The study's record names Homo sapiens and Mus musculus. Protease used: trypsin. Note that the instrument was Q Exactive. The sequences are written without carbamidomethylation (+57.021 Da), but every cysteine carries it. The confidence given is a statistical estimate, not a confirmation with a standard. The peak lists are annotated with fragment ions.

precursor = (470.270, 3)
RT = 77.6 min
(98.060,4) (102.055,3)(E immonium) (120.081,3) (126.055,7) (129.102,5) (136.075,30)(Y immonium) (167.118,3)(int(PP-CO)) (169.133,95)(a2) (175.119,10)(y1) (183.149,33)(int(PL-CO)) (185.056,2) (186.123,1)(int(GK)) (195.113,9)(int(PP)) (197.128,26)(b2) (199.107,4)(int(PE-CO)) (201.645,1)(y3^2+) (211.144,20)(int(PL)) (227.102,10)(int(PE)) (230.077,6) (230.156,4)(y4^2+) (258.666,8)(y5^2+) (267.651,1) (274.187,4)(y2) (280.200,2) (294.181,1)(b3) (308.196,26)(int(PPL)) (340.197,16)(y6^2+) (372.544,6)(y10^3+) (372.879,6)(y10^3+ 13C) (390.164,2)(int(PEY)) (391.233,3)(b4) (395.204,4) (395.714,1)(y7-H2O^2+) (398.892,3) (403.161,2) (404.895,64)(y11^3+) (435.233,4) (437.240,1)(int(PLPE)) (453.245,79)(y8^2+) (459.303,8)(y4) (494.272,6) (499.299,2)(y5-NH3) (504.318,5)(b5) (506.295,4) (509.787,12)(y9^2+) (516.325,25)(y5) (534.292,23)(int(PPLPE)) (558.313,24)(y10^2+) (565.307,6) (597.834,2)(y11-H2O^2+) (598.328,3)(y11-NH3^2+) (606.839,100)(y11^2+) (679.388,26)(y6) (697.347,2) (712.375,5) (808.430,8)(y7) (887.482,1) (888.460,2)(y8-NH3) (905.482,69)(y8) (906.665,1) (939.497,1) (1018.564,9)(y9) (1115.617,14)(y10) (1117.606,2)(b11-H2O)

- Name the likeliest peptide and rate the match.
  PVPPLPEYGGKVR (confidence 99%)